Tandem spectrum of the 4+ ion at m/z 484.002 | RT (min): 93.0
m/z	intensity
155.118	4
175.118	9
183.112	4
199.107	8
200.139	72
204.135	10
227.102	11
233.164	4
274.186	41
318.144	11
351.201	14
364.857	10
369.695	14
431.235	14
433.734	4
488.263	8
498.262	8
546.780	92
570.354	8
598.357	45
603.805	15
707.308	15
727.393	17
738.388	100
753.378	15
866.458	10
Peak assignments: {"204.14": "y2 +GK", "351.20": "y3 +F", "488.26": "y4 +H", "753.38": "y6 +HQ", "866.46": "y7 +L", "433.73": "y7++", "498.26": "y8++ +E", "546.78": "y9++ +P", "364.86": "y9+++", "603.81": "y10++ +N", "598.36": "b6", "727.39": "b7 +E", "199.11": "PE-CO internal", "227.10": "PE internal"}
Top hit: KGLGEIENPELHQHFGK [near certain]
Modified residues: none
Intensity explained: 47%
Order not shown by the fragments: K1-I6, H12-Q13, G16-K17

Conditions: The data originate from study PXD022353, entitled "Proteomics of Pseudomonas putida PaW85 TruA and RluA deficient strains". The sample comes from Pseudomonas putida KT2440. The sample: strain: PaW85 (KT2440 isogenic); material: whole cells; genotype: rluA deletion; medium: M9 glucose + casamino acids; time: mid-log phase. Enzymatic digestion was performed using trypsin. Note that the instrument was LTQ Orbitrap XL.